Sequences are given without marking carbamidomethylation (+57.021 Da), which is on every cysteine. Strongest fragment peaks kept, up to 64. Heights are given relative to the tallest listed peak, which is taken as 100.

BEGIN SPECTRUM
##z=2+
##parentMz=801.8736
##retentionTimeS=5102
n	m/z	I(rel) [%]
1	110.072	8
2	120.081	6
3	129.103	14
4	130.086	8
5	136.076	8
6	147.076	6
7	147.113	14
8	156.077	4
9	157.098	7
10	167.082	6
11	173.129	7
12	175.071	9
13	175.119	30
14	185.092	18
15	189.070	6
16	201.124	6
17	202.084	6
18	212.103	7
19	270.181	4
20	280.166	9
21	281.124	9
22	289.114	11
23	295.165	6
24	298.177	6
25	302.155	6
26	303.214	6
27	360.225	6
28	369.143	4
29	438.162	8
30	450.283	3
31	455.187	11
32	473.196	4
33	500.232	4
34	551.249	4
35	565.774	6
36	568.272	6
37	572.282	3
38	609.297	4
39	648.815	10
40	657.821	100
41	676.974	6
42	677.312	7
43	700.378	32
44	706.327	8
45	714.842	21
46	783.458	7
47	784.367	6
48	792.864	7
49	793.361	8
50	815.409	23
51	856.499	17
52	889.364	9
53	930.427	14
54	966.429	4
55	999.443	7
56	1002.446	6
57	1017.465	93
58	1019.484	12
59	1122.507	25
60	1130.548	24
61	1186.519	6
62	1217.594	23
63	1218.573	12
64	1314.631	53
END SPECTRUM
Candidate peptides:
  SSNPSISDDSYFRK | 99%
Monoisotopic mass: 1601.7322 Da; Precursor mass error: +0.3 ppm; Intensity explained: 71%; Bonds covered: 11 of 13; Protein: SURP and G-patch domain-containing protein 2 (SUGP2, Q8IX01); Location: 92-105; Species: Homo sapiens; Measured neutral mass: 1601.733 Da
Peak identities: 657.82 y11^2+; 1017.47 y8; 1314.63 y11; 700.38 y5; 1130.55 y9; 815.41 y6; 714.84 y12^2+; 185.09 int. PS; 147.11 y1; 129.10 y1-H2O; 930.43 y7; 455.19 b5-H2O; 289.11 b3; 648.82 y11-H2O^2+; 175.07 b2; 280.17 int. PSI-H2O; 136.08 Y immonium; 793.36 prec-NH3^2+; 706.33 y12-NH3^2+; 130.09 y1-NH3; 792.86 prec-H2O^2+; 157.10 int. PS-CO; 173.13 int. SI-CO; 212.10 int. NP; 147.08 a2; 120.08 F immonium; 568.27 b6-H2O; 298.18 int. PSI; 201.12 int. SI; 565.77 y9^2+; 167.08 int. PS-H2O; 202.08 int. SN; 303.21 y2; 609.30 y10^2+; 473.20 b5; 500.23 y8-H2O^2+; 369.14 b4-NH3; 450.28 y3

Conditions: Derived from Homo sapiens. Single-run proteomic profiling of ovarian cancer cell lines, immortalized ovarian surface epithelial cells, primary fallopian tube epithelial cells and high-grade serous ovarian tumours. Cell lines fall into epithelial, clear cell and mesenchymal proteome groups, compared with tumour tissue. Experimental condition: material: cell line; strain: SKOV3IP1. Digestion of the proteins employed trypsin. Fragmentation | HCD.